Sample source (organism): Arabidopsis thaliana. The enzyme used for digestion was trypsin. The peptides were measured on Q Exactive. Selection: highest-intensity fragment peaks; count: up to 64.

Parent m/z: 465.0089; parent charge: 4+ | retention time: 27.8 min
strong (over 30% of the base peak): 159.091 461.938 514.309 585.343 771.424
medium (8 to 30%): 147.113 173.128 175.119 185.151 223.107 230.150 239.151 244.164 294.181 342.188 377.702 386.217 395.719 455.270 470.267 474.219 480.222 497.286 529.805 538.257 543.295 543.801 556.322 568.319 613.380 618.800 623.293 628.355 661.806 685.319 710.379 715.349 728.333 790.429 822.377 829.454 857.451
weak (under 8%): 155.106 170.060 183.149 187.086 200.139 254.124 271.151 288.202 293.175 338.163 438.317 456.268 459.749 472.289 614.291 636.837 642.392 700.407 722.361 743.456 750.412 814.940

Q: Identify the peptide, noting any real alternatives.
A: TKEDVRPIFWANRPK
Estimated probability: 99%

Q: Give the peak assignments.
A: 147.113: y1+, 159.091: immonium W, 230.150: b2+, 244.164: y2+, 271.151: int(NR), 293.175: y5++, 342.188: int(ANR), 377.702: y6-NH3++, 386.217: y6++, 459.749: y7++, 461.938: y11+++, 470.267: b8++, 474.219: b4+, 497.286: y4-NH3+, 514.309: y4+, 543.295: y13+++, 543.801: b9++, 568.319: y5-NH3+, 585.343: y5+, 636.837: b10++, 771.424: y6+

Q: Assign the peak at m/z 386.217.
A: m/z 386.217 is assigned as y6++, that is, the last 6 residues (WANRPK), charge 2+.

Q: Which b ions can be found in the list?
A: b2, b4, b8, b9 and b10.